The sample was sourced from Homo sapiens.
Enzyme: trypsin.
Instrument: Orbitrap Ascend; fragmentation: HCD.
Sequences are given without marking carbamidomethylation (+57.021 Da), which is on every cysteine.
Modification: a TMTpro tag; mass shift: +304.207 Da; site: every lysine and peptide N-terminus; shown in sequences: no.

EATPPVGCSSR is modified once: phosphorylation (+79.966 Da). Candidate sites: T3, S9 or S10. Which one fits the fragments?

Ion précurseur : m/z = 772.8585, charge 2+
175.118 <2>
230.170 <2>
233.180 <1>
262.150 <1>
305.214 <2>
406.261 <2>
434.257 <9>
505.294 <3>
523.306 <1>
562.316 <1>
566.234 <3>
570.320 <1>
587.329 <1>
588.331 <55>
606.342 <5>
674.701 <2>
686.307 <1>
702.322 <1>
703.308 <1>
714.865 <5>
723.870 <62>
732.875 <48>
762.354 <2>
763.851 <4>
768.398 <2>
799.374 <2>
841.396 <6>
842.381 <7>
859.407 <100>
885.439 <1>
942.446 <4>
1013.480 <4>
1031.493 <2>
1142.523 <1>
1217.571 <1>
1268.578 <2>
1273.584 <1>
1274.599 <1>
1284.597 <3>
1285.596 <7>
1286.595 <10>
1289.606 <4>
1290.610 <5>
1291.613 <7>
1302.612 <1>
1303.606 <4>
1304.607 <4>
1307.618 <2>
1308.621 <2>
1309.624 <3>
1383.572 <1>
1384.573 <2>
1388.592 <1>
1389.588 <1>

The fragment evidence, y5 at 566.234, y7 at 762.354 and y8 at 859.407, agrees with T3 but not with S9. With the modification on T3 there is a fit to y5 at 566.234, y7 at 762.354 and y8 at 859.407; with it on S10 there is not. The modified site is T3, giving EAT[Phospho]PPVGCSSR.

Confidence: 99%
Fragment ions: 175.118 = y1, 262.150 = y2, 305.214 = whole tag, 406.261 = a1, 434.257 = b1, 505.294 = b2, 566.234 = y5, 588.331 = b3-H3PO4, 686.307 = b3, 723.870 = precursor-H3PO4++, 762.354 = y7, 763.851 = precursor-H2O++, 841.396 = y8-H2O, 842.381 = y8-NH3, 859.407 = y8, 942.446 = y9-H3PO4, 1013.480 = y10-H3PO4